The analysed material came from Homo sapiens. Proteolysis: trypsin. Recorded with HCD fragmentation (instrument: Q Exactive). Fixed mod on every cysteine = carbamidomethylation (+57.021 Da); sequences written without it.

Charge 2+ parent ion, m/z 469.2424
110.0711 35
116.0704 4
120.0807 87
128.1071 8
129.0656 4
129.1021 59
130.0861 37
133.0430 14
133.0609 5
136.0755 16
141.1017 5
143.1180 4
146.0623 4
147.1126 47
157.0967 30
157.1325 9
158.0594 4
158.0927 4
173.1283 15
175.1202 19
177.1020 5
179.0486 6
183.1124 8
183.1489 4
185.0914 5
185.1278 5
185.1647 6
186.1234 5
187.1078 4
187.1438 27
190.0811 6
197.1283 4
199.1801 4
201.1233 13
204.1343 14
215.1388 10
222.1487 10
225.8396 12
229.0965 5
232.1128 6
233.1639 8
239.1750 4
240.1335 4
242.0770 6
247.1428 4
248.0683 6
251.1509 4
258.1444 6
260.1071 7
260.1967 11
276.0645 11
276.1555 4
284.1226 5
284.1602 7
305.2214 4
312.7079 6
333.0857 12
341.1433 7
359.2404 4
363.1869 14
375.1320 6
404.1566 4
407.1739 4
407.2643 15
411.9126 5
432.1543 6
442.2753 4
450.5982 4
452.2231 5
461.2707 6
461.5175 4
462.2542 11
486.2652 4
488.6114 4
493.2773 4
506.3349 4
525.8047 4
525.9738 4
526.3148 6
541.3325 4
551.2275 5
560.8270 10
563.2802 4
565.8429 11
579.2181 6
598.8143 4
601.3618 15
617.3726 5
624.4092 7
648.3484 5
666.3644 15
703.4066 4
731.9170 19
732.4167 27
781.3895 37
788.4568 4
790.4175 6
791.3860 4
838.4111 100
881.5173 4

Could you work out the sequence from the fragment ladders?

With a charge of 2+, the precursor at m/z 469.2424 amounts to 936.470 Da as a neutral molecule.

Stepping through the y ions from the C-terminus, beginning from water plus a proton (19.018):
y1 147.1126: +128.0948 = K
y2 260.1967: +113.0841 = L/I
y3 407.2643: +147.0676 = F
y4 506.3349: +99.0706 = V
y5 666.3644: +160.0295 = C(+57.02)
y6 781.3895: +115.0251 = D
y7 838.4111: +57.0216 = G
Whole peptide (MH+) minus the last y ion: 99.07 = V

b fragments, read from the N-terminus, starting with one proton (1.007):
b? 157.0967: +156.0894 = tentatively R, or G + V, order unknown
b? 432.1543: +275.0576 = tentatively C(+57.02) + D, order unknown

The matched peptide is VGDCVFIK, calculated mass 936.474 Da. Caveat: nothing in these steps tells L from I.

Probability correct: 99%
Matched peaks: 120.0807 [imm F], 129.1021 [a(2)], 130.0861 [y(1)-NH3], 133.0430 [imm C(cam)], 147.1126 [y(1)], 157.0967 [b(2)], 232.1128 [CV-CO internal], 247.1428 [VF internal], 248.0683 [DC-CO internal], 260.1071 [CV internal], 260.1967 [y(2)], 276.0645 [DC internal], 333.0857 [GDC internal], 375.1320 [DCV internal], 404.1566 [a(4)], 407.1739 [CVF internal], 407.2643 [y(3)], 432.1543 [b(4)], 506.3349 [y(4)], 666.3644 [y(5)], 781.3895 [y(6)], 838.4111 [y(7)]